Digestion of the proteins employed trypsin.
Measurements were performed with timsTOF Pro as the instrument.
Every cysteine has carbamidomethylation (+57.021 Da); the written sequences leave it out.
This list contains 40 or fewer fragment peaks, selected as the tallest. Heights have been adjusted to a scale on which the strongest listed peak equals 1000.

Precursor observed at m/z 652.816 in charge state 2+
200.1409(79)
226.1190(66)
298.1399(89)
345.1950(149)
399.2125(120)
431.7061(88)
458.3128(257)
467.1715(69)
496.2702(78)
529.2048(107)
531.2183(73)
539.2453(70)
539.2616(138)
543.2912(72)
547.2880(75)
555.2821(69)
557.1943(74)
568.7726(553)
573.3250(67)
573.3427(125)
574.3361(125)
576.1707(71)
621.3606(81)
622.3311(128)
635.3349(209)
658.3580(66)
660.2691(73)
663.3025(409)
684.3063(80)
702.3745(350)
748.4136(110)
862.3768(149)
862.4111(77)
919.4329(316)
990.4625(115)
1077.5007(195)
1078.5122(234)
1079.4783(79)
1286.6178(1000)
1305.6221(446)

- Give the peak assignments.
  200.1409 [a_2+], 298.1399 [b_3-NH3+], 431.7061 [y_7++], 458.3128 [y_4+], 539.2453 [y_10++], 573.3427 [y_5+], 702.3745 [y_6+], 862.4111 [y_7+], 919.4329 [y_8+], 990.4625 [y_9+], 1077.5007 [y_10+], 1078.5122 [y_10+ 13C]

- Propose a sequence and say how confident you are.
  QVSAGCEN[Deamidated]GLLR
Assignment confidence: 99%
Alternative assignments: none found

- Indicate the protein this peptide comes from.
  DUF3089 domain-containing protein (CCNA_01500, A0A0H3C6S2), residues 316 to 327.

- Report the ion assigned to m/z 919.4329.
  The ion y_8+ accounts for m/z 919.4329: the last 8 residues (GCENGLLR), charge 1+.

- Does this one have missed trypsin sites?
  It has none.